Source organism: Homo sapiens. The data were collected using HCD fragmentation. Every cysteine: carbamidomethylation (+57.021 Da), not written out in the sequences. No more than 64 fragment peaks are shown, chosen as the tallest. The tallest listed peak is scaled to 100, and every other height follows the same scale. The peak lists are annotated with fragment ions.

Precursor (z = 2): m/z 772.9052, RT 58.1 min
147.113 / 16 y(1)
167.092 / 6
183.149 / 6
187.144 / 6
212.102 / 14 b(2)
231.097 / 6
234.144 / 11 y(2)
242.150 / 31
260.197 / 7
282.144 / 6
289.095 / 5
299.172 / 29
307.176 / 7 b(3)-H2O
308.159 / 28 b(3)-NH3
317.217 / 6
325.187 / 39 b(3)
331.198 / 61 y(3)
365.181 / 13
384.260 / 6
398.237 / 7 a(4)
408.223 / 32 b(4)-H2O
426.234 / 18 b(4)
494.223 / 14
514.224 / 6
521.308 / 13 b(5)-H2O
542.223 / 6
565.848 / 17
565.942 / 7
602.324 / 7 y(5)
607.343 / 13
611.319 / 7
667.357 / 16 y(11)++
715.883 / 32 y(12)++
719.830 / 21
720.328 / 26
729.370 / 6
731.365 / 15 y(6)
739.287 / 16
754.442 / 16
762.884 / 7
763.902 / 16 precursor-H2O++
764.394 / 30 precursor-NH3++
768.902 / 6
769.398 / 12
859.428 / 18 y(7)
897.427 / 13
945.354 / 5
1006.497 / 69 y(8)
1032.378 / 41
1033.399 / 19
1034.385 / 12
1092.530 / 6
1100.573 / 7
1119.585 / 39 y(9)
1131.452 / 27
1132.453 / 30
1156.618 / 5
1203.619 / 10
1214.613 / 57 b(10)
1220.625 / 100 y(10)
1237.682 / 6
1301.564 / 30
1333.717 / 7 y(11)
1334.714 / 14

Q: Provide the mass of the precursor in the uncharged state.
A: Evaluating 2 × (m/z − 1.00728) gives 1543.796 Da.

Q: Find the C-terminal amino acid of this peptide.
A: That is lysine (K).

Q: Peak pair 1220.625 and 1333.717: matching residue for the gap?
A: Here the gap is 113.092, a match for leucine or isoleucine (L/I) with its residue mass of 113.084.

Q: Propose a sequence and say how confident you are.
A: NPITIFQERDPSK - 99%

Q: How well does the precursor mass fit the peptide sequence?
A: theoretical_mz=772.9070; error=-2.3 ppm.

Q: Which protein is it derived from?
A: Glyceraldehyde-3-phosphate dehydrogenase (GAPDH, P04406), residues 72 to 84.

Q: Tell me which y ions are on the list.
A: y1, y2, y3, y5, y6, y7, y8, y9, y10, y11 and y12.